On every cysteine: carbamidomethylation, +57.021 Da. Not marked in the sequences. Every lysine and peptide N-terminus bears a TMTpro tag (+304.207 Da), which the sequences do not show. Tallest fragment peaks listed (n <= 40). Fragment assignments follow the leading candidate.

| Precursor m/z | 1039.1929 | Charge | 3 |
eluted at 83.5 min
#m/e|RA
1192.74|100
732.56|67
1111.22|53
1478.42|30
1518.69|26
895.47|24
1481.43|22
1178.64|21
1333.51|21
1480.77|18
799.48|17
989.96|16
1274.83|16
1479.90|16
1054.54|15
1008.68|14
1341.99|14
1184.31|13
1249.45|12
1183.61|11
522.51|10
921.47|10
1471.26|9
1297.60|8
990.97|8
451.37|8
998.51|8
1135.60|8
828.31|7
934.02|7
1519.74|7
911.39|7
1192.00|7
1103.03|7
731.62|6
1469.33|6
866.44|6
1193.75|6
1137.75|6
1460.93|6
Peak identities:
  1192.74 b17++
  732.56 y4+
  1111.22 b16++
  1518.69 b11+
  1333.51 b20++
  799.48 y10++
  989.96 b14++
  1274.83 y8+
  1054.54 b15++
  1008.68 y6+
  1341.99 y20++
  1183.61 b17-H2O++
  522.51 y2+
  921.47 b13++
  1297.60 b19++
  451.37 y1+
  998.51 b6+
  1135.60 b7+
  828.31 b12++
  934.02 y13++
  1519.74 b11+ isotope
  911.39 b5+
  1103.03 y16++
  1137.75 y7+
  1460.93 y9+
Sequence: EWGYASHNGPDHWHELYPIAK (confidence 99%)
Formula: C133[13C]14H205N33[15N]4O38
Precursor error: -0.9 ppm
Bonds covered: 14 of 20
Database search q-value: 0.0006
Protein: Carbonic anhydrase 3 (Ca3, P16015)
Neutral mass: 3114.557 Da
Order taken from the database: W2-A5, G9-D11, P18-I19

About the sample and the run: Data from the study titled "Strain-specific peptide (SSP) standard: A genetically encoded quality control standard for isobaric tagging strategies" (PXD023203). The sample analysed here came from Mus musculus. Mouse liver proteins digested with trypsin, peptides labelled with TMTpro 16-plex, pooled 1:1 across channels, C18 SPE; Orbitrap Eclipse LC-MS with hrMS2, SPS-MS3 or RTS-MS3 acquisition, with or without FAIMS. Experimental condition: material: liver; mixed channels: liver from 8 mouse strains (129S1/SvImJ, A/J, C57BL/6J, CAST/EiJ, NOD/ShiLtJ, NZO/HlLtJ, PWK/PhJ, WSB/EiJ). The digestion used trypsin. MS instrument: Orbitrap Eclipse | fragmentation: CID. Fragment masses are of low resolution, good to about 0.5 m/z.